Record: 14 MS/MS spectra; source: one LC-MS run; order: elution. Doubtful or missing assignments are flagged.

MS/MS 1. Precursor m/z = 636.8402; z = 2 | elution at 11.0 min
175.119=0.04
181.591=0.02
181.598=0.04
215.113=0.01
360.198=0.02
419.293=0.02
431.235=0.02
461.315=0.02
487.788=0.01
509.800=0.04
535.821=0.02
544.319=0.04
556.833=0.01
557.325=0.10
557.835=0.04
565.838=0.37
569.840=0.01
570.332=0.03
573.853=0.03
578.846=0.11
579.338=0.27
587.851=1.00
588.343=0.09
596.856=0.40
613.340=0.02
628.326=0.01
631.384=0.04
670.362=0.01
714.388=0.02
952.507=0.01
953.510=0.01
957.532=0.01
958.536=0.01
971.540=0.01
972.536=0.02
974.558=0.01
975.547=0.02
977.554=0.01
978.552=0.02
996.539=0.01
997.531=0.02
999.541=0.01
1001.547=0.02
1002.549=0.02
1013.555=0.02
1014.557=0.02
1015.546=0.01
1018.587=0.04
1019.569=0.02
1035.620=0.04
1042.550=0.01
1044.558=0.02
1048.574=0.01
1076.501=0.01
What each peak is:
175.119,y1 +R
360.198,y4 +GAG
431.235,y5 +A
544.319,y6 +L
461.315,b1 +[+304.2071]-R
215.113,y2-17
613.340,y7-98
714.388,y8-98
631.384,b3-98
587.851,precursor-98(2+)
628.326,precursor-17(2+)
ID: [+304.2071]-RTS[+79.9663]LAGAGR
Probability: 0.85
Competing matches: [+304.2071]-RT[+79.9663]SLAGAGR (0.15)
The doubt is over which residue is modified.
Formula: C43[13C]7H91N16[15N]2O18P
Error: -1.1 ppm
From protein: Myosin-binding protein C, cardiac-type (Mybpc3, O70468)

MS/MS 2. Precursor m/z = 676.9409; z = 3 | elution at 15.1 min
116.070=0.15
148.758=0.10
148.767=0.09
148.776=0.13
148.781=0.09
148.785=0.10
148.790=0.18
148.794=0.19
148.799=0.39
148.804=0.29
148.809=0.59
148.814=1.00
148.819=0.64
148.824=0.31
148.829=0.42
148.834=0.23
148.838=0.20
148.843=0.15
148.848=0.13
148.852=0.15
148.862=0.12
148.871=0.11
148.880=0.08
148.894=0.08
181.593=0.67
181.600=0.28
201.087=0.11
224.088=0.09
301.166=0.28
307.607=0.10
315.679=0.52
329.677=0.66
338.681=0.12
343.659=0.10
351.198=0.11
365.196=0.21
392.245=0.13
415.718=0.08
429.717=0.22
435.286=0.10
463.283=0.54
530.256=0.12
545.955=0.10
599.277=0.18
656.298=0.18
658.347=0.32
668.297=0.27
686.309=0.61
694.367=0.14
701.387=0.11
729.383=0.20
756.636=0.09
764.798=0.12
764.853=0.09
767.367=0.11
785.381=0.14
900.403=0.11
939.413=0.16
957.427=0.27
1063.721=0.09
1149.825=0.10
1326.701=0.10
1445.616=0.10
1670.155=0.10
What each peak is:
116.070,y1 +P
530.256,y4 +ERE
392.245,b1 +[+304.2071]-S
463.283,b2 +A
599.277,y5-98
686.309,y6-98
343.659,y6-98(2+)
785.381,y7-98
900.403,y8-98
957.427,y9-98
435.286,a2
ID: [+304.2071]-SASS[+79.9663]GAEGDVSS[+79.9663]EREP
Probability: 0.55
Competing matches: [+304.2071]-SAS[+79.9663]SGAEGDVSS[+79.9663]EREP (0.35)
The doubt is over which residue is modified.
From protein: D-aminoacyl-tRNA deacylase 1 (Dtd1, Q9DD18)

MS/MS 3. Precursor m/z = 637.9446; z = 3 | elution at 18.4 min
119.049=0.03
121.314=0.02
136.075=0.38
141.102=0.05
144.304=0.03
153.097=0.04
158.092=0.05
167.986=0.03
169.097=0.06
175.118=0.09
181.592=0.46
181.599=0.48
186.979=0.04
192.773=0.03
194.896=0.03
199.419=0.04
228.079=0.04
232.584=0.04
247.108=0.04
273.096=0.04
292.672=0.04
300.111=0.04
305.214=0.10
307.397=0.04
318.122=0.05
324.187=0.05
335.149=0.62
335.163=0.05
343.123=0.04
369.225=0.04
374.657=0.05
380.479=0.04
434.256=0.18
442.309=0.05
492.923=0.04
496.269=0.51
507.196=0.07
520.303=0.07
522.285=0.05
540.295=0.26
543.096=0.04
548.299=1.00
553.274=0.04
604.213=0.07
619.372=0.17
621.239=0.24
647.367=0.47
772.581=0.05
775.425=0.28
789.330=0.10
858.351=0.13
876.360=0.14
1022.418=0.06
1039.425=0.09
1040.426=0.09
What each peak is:
175.118,y1 +R
335.149,y2 +C[+57.0215]
507.196,y4 +GD
621.239,y5 +N
434.256,b1 +[+304.2071]-E
548.299,b2 +N
647.367,b3 +V
775.425,b4 +Q
158.092,y1-17
318.122,y2-17
604.213,y5-17
789.330,y7-98
876.360,y8-98
1039.425,y9-98
520.303,a2
619.372,a3
136.075,imm Y
305.214,whole tag
1040.426,y9-98 isotope
ID: [+304.2071]-ENVQYSS[+79.9663]VNGDC[+57.0215]R
Probability: 0.50
Competing matches: [+304.2071]-ENVQYS[+79.9663]SVNGDC[+57.0215]R (0.45)
The doubt is over which residue is modified.
From protein: Tumor-associated glycoprotein E4 (Pvr, Q60977)

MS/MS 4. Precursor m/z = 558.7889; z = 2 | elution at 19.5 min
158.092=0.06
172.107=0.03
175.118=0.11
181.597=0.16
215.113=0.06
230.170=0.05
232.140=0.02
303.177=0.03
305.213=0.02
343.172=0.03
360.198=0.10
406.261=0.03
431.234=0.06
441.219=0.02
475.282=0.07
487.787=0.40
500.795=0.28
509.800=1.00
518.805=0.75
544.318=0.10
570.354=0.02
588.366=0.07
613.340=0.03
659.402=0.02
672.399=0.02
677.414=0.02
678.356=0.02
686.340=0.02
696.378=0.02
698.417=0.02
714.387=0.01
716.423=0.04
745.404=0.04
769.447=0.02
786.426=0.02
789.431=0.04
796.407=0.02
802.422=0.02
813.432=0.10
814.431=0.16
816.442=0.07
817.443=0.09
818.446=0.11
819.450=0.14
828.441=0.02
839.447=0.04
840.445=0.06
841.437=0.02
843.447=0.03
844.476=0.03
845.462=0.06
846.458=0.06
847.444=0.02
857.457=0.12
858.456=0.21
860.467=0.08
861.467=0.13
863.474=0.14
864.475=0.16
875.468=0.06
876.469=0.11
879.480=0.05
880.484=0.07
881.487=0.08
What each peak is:
175.118,y1 +R
232.140,y2 +G
303.177,y3 +A
360.198,y4 +G
431.234,y5 +A
544.318,y6 +L
406.261,b1 +[+304.2071]-T
686.340,b3 +S[+79.9663]L
158.092,y1-17
215.113,y2-17
343.172,y4-17
613.340,y7-98
475.282,b2-98
588.366,b3-98
659.402,b4-98
716.423,b5-98
844.476,b7-98
509.800,precursor-98(2+)
305.213,whole tag
ID: [+304.2071]-TS[+79.9663]LAGAGR
Probability: 0.98
Formula: C37[13C]7H79N12[15N]2O17P
Error: -2.5 ppm
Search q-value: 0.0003
From protein: Myosin-binding protein C, cardiac-type (Mybpc3, O70468)

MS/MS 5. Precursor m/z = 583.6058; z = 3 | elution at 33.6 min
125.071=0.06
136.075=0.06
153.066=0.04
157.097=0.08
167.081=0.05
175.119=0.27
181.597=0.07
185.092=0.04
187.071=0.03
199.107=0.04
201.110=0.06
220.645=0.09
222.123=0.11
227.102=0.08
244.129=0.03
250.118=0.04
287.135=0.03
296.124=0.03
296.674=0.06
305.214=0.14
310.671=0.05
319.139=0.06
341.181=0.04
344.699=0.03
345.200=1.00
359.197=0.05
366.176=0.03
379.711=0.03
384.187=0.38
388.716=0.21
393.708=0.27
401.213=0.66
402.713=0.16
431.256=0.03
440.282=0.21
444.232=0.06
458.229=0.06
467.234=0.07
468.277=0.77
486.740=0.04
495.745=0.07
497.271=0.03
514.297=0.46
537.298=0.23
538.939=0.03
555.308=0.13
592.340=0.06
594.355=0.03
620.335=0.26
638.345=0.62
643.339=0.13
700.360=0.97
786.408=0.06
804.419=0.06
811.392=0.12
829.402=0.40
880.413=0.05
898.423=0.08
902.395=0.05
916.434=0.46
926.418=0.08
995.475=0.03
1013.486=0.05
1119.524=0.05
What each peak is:
175.119,y1 +R
401.213,y3 +PE
201.110,y3(2+)
514.297,y4 +I
643.339,y5 +E
700.360,y6 +G
829.402,y7 +E
916.434,y8 +S
1013.486,y9 +P
468.277,b1 +[+304.2071]-Y
555.308,b2 +S
287.135,y2-17
384.187,y3-17
497.271,y4-17
811.392,y7-18
898.423,y8-18
995.475,y9-18
537.298,b2-18
638.345,b3-98
902.395,b5-18
440.282,a1
157.097,internal PS-28
167.081,internal PS-18
185.092,internal PS
187.071,internal EG
199.107,internal PE-28
227.102,internal PE
136.075,imm Y
305.214,whole tag
ID: [+304.2071]-YST[+79.9663]PSEGEIPER
Probability: 0.98
Formula: C66[13C]7H115N16[15N]2O29P
Error: -2.0 ppm
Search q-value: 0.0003
From protein: Isoform 3 of Titin (Ttn, A2ASS6-3)

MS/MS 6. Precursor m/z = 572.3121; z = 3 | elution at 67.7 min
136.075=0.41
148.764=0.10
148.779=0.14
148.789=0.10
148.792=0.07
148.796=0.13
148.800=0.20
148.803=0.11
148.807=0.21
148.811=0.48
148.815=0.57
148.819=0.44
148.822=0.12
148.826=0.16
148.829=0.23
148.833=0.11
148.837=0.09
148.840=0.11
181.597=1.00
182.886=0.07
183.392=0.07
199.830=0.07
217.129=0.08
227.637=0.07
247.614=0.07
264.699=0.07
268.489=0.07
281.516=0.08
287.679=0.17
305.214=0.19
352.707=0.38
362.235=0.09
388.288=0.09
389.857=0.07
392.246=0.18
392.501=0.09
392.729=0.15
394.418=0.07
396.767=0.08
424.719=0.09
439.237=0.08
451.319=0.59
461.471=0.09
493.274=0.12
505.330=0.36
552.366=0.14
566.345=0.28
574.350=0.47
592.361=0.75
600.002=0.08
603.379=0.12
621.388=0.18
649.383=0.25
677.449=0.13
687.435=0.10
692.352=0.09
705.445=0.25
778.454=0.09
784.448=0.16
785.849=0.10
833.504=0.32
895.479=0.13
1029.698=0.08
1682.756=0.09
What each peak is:
451.319,y1 +K[+304.2071]
552.366,y2 +T
392.246,b1 +[+304.2071]-S
505.330,b2 +L
592.361,b3 +S
705.445,b4 +L
833.504,b5 +Q
621.388,y3-98
784.448,y4-98
392.729,y4-98(2+)
574.350,b3-18
687.435,b4-18
677.449,a4
136.075,imm Y
305.214,whole tag
ID: [+304.2071]-SLSLQYS[+79.9663]TK[+304.2071]
Probability: 0.99
Formula: C61[13C]14H126N13[15N]4O25P
Error: -3.2 ppm
From protein: Titin (Ttn, A2ASS6)

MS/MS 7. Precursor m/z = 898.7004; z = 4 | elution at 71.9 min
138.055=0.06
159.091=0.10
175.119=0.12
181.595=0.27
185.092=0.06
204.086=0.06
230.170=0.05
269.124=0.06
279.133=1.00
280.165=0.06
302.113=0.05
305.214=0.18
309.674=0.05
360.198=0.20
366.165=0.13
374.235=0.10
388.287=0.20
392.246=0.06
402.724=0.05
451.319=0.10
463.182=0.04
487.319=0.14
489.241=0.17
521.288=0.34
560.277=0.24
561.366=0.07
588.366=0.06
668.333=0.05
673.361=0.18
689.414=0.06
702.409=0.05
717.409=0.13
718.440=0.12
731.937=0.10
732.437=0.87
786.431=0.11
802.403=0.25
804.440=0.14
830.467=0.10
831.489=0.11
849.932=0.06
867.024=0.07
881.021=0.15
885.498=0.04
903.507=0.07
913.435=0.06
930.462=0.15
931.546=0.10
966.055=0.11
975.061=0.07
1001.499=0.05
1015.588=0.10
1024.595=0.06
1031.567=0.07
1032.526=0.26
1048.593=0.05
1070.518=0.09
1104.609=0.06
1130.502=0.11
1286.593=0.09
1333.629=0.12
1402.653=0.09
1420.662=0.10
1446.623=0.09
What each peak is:
175.119,y1 +R
360.198,y3 +GQ
489.241,y4 +E
560.277,y5 +A
673.361,y6 +L
802.403,y7 +E
930.462,y8 +Q
1001.499,y9 +A
392.246,b1 +[+304.2071]-S
521.288,b2 +E
717.409,b4 +PV
804.440,b5 +S
903.507,b6 +V
1031.567,b7 +Q
732.437,b8(2+) +K[+304.2071]
831.489,b10(2+) +PT
881.021,b11(2+) +V
931.546,b12(2+) +T
975.061,b13(2+) +S
1024.595,b14(2+) +V
1104.609,b15(2+) +C[+57.0215]
913.435,y8-17
1070.518,y10-98
1286.593,y12-98
1446.623,y13-98
786.431,b5-18
885.498,b6-18
966.055,b13-18(2+)
1015.588,b14-18(2+)
689.414,a4
561.366,internal QK[+304.2071]
305.214,whole tag
ID: [+304.2071]-SEPVSVQK[+304.2071]PTVTSVC[+57.0215]SES[+79.9663]AQELAEGQR
Probability: 0.95
Formula: C135[13C]14H250N37[15N]4O56PS
Error: -1.7 ppm

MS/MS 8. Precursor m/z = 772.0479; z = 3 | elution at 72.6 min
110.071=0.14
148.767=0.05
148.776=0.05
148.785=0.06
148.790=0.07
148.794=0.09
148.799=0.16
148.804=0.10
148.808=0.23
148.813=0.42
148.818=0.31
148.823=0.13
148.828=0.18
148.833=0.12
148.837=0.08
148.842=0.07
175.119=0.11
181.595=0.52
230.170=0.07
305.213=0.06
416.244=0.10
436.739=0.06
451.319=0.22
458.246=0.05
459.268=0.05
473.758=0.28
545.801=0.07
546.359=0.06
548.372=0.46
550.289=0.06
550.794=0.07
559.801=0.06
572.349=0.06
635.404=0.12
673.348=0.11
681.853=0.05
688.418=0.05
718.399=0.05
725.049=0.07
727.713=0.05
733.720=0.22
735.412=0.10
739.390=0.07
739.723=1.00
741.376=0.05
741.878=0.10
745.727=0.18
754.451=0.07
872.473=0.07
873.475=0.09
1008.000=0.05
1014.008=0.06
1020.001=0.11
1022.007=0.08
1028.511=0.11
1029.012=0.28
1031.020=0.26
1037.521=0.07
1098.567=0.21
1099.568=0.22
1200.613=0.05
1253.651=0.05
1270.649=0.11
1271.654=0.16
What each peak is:
175.119,y1 +R
459.268,y4 +VQG
572.349,y5 +L
735.412,y6 +Y
872.473,y7 +H
436.739,y7(2+)
1098.567,y9 +PE
1270.649,y11 +AT
416.244,b5-98(2+)
473.758,b6-98(2+)
559.801,b8-98(2+)
741.376,b11-98(2+)
739.390,precursor-98(3+)
110.071,imm H
305.213,whole tag
1099.568,y9 isotope
1271.654,y11 isotope
ID: [+304.2071]-MGRLS[+79.9663]DATPEHYLVQGR
Probability: 0.99
Formula: C90[13C]7H158N27[15N]2O32PS
Error: -1.9 ppm
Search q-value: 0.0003
From protein: Paladin (Pald1, P70261)

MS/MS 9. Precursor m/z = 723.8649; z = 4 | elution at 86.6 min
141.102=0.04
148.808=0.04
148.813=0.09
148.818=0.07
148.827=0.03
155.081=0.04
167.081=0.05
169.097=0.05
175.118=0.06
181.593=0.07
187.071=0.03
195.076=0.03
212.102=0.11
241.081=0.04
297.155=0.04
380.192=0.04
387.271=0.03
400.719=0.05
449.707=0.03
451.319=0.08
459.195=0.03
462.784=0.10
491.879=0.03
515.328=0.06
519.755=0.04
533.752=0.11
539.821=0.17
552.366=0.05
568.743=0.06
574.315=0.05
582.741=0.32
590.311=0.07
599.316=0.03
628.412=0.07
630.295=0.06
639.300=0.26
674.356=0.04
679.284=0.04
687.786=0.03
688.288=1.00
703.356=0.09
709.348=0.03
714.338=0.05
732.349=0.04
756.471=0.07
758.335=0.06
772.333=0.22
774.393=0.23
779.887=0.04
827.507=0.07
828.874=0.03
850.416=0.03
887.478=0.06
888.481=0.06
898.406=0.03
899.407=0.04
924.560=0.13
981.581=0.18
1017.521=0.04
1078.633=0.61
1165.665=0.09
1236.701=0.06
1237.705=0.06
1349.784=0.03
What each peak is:
175.118,y1 +R
387.271,y3 +LV
515.328,y4 +Q
628.412,y5 +L
756.471,y6 +Q
827.507,y7 +A
924.560,y8 +P
462.784,y8(2+)
981.581,y9 +G
1078.633,y10 +P
539.821,y10(2+)
1165.665,y11 +S
1236.701,y12 +A
1349.784,y13 +L
582.741,b8(2+)
688.288,b10(2+) +PN
772.333,b12(2+) +PA
828.874,b13(2+) +L
898.406,b6-98
449.707,b6-98(2+)
533.752,b8-98(2+)
639.300,b10-98(2+)
679.284,b10-18(2+)
779.887,b13-98(2+)
141.102,internal PA-28
155.081,internal PG
169.097,internal PA
212.102,internal PN
297.155,internal PAQ
380.192,internal PAPN
1237.705,y12 isotope
ID: [+304.2071]-GSGRS[+79.9663]S[+79.9663]PAPNPALASPGPAQLQLVR
Probability: 0.45
Competing matches: [+304.2071]-GS[+79.9663]GRSS[+79.9663]PAPNPALASPGPAQLQLVR (0.40); [+304.2071]-GS[+79.9663]GRS[+79.9663]SPAPNPALASPGPAQLQLVR (0.10)
The doubt is over which residue is modified.
From protein: KN motif and ankyrin repeat domain-containing protein 3 (Kank3, Q9Z1P7)

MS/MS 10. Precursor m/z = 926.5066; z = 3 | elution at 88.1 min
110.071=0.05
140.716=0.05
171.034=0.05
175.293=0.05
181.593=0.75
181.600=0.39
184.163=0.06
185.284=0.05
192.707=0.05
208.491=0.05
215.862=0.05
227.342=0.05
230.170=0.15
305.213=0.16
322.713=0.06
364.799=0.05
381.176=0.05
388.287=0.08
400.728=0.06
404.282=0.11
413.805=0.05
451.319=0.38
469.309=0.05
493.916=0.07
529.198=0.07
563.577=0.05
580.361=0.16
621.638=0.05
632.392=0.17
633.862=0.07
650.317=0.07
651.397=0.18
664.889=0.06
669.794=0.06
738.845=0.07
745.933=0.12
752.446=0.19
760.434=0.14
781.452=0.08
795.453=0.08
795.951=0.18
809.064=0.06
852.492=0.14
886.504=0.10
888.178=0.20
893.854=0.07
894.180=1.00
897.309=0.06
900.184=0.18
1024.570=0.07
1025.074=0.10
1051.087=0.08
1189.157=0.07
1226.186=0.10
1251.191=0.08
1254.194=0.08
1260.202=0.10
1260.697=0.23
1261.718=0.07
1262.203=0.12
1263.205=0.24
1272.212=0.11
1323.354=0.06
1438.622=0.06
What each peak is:
451.319,y1 +K[+304.2071]
580.361,y2 +E
651.397,y3 +A
752.446,y4 +T
404.282,b1 +[+304.2071]-V
632.392,b3 +LD
795.453,b13(2+)
1024.570,y18-98(2+)
886.504,b15-98(2+)
893.854,precursor-98(3+)
305.213,whole tag
1025.074,y18-98(2+) isotope
ID: [+304.2071]-VLDRPGPPEGPVAIS[+79.9663]GVTAEK[+304.2071]
Probability: 0.90
Formula: C108[13C]14H204N27[15N]4O39P
Error: -1.5 ppm
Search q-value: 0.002
From protein: Titin (Ttn, A2ASS6)

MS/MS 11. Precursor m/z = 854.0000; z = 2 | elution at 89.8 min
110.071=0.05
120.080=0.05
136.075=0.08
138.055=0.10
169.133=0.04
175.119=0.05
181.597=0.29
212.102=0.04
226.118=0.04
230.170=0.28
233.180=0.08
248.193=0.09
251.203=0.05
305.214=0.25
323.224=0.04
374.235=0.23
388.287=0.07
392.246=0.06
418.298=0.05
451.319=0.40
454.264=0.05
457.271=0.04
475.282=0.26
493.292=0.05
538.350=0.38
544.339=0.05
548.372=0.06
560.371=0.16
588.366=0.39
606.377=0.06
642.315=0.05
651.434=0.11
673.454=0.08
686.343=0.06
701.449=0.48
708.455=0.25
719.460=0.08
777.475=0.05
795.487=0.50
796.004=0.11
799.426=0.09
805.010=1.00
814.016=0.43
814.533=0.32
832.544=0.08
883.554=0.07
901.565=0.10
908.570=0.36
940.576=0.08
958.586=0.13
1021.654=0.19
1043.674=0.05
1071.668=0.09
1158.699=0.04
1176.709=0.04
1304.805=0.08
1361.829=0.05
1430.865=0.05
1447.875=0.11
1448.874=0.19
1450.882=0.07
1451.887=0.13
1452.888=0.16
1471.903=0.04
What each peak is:
451.319,y1 +K[+304.2071]
538.350,y2 +S
651.434,y3 +I
708.455,y4 +G
795.487,y5 +S
908.570,y6 +I
1021.654,y7 +I
392.246,b1 +[+304.2071]-S
686.343,b3 +T[+79.9663]I
799.426,b4 +I
777.475,y5-18
475.282,b2-98
588.366,b3-98
701.449,b4-98
814.533,b5-98
901.565,b6-98
958.586,b7-98
1071.668,b8-98
1158.699,b9-98
805.010,precursor-98(2+)
305.214,whole tag
ID: [+304.2071]-ST[+79.9663]IIISGISK[+304.2071]
Probability: 0.75
Competing matches: [+304.2071]-S[+79.9663]TIIISGISK[+304.2071] (0.25)
The doubt is over which residue is modified.
From protein: C2 domain-containing protein 2 (C2cd2, E9Q3C1)

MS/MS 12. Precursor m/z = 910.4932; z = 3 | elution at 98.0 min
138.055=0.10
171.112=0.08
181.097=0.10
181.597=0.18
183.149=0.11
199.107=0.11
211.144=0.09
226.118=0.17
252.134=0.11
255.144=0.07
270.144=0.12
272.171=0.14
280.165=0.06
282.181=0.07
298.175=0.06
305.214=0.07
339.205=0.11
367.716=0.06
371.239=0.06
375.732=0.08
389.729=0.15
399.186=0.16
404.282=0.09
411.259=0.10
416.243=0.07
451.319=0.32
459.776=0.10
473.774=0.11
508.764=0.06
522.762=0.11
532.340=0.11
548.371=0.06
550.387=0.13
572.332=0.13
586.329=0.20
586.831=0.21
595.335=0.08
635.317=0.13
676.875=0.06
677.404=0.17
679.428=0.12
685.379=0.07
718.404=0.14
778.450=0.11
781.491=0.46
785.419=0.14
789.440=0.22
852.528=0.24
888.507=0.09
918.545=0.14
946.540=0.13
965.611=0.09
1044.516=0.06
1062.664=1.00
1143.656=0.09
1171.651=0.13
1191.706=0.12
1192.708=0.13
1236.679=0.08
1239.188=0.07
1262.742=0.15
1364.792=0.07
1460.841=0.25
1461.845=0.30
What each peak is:
272.171,y2 +PR
371.239,y3 +V
781.491,y7
852.528,y8 +A
965.611,y9 +L
1062.664,y10 +P
1191.706,y11 +E
1262.742,y12 +A
1460.841,y14 +PT
1044.516,b6
522.762,b6(2+)
635.317,b8(2+) +PQ
255.144,y2-17
677.404,b3-98
339.205,b3-98(2+)
778.450,b4-98
389.729,b4-98(2+)
946.540,b6-98
473.774,b6-98(2+)
1171.651,b8-98
586.329,b8-98(2+)
685.379,b10-98(2+)
785.419,b12-98(2+)
171.112,internal TP-28
181.097,internal TP-18
183.149,internal PL-28
199.107,internal TP
211.144,internal PL
226.118,internal PQ
252.134,internal TPA-18
270.144,internal TPA
280.165,internal PTV-18
282.181,internal PLA
298.175,internal PTV
399.186,internal PTAE
411.259,internal PTVL
305.214,whole tag
586.831,b8-98(2+) isotope
1192.708,y11 isotope
1461.845,y14 isotope
ID: [+304.2071]-RFS[+79.9663]TPAPQPTAEPLAPTVLVPR
Probability: 0.85
Competing matches: [+304.2071]-RFST[+79.9663]PAPQPTAEPLAPTVLVPR (0.15)
The doubt is over which residue is modified.
Formula: C115[13C]7H199N30[15N]2O36P
Error: -2.2 ppm
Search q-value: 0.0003
From protein: Synaptopodin 2-like protein (Synpo2l, Q8BWB1)

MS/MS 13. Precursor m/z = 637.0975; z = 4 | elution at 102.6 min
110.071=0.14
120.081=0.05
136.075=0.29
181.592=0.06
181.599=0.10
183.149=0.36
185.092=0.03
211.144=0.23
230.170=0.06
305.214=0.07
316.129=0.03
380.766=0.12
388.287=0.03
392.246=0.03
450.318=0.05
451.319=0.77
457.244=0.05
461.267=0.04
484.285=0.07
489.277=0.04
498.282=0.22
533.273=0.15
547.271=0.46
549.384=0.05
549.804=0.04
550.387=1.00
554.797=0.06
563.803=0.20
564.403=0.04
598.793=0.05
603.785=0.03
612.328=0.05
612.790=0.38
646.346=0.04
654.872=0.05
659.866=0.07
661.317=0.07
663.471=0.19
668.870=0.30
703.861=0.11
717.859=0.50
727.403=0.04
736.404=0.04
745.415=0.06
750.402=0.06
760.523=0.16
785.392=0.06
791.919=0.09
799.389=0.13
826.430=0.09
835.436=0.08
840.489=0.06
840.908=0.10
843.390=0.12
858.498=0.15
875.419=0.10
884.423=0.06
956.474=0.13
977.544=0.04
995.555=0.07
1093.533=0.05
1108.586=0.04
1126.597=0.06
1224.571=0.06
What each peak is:
451.319,y1 +K[+304.2071]
550.387,y2 +V
663.471,y3 +I
760.523,y4 +P
380.766,y4(2+)
392.246,b1 +[+304.2071]-S
843.390,b5
956.474,b6 +L
1093.533,b7 +H
547.271,b7(2+)
1224.571,b8 +M
612.790,b8(2+)
661.317,b9(2+) +P
717.859,b10(2+) +L
799.389,b11(2+) +Y
461.267,b2-98
646.346,b4-98
745.415,b5-98
858.498,b6-98
995.555,b7-98
498.282,b7-98(2+)
1126.597,b8-98
563.803,b8-98(2+)
603.785,b8-18(2+)
612.328,b9-98(2+)
668.870,b10-98(2+)
750.402,b11-98(2+)
840.908,b12-18(2+)
884.423,b13-18(2+)
183.149,internal PL-28
185.092,internal SP
211.144,internal PL
110.071,imm H
136.075,imm Y
305.214,whole tag
ID: [+304.2071]-SS[+79.9663]QGVLHMPLYTSPIVK[+304.2071]
Probability: 0.85
Competing matches: [+304.2071]-S[+79.9663]SQGVLHMPLYTSPIVK[+304.2071] (0.10)
The doubt is over which residue is modified.
Formula: C100[13C]14H188N23[15N]4O33PS
Error: -2.5 ppm
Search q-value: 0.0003
From protein: Hormone-sensitive lipase (Lipe, P54310)

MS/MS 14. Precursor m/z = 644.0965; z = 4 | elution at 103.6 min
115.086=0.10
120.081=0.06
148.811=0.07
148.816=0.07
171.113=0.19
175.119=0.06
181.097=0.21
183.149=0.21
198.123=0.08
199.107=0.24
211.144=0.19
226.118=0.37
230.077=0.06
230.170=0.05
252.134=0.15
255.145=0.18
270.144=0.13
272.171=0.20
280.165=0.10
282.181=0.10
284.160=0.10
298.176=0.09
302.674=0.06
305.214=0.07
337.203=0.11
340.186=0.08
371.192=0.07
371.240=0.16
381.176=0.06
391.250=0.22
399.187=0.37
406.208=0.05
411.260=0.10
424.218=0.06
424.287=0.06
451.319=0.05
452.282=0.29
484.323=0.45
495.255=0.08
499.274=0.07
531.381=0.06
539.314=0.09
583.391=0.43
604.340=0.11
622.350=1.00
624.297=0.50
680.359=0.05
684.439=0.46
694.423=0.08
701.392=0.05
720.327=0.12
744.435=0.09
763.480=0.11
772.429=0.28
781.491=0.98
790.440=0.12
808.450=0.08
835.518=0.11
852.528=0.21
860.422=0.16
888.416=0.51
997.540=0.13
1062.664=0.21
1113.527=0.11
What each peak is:
175.119,y1 +R
272.171,y2 +P
371.240,y3 +V
484.323,y4 +L
583.391,y5 +V
684.439,y6 +T
781.491,y7 +P
391.250,y7(2+)
852.528,y8 +A
1062.664,y10 +PL
452.282,b1 +[+304.2071]-F
539.314,b2 +S
720.327,b3 +T[+79.9663]
888.416,b5 +PA
1113.527,b7 +PQ
255.145,y2-17
763.480,y7-18
622.350,b3-98
790.440,b5-98
424.287,a1
860.422,a5
171.113,internal PT-28
181.097,internal PT-18
183.149,internal PL-28
198.123,internal PQ-28
199.107,internal PT
211.144,internal PL
226.118,internal PQ
252.134,internal PTA-18
270.144,internal PTA
280.165,internal PTV-18
282.181,internal PLA
298.176,internal PTV
340.186,internal EPL
399.187,internal PTAE
411.260,internal PTVL
424.218,internal PQPT
495.255,internal PQPTA
624.297,internal PQPTAE
120.081,imm F
305.214,whole tag
ID: [+304.2071]-FST[+79.9663]PAPQPTAEPLAPTVLVPR
Probability: 0.95
Formula: C109[13C]7H187N26[15N]2O35P
Error: -2.2 ppm
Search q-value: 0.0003
From protein: Synaptopodin 2-like protein (Synpo2l, Q8BWB1)

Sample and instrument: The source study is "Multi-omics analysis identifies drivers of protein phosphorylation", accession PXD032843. Organism: Mus musculus. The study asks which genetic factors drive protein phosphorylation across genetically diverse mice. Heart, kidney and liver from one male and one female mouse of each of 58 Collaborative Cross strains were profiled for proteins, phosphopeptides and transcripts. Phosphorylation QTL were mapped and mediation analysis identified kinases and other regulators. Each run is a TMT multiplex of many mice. Conditions of this sample: strain: Collaborative Cross strains (mixed in multiplex); material: heart; treatment: fasted 6 hours; extract: Fe-NTA phosphopeptide enrichment; multiplexed samples: male and female mice of 58 Collaborative Cross strains plus pooled reference. Digestion protease: trypsin. Peptide fragmentation: HCD.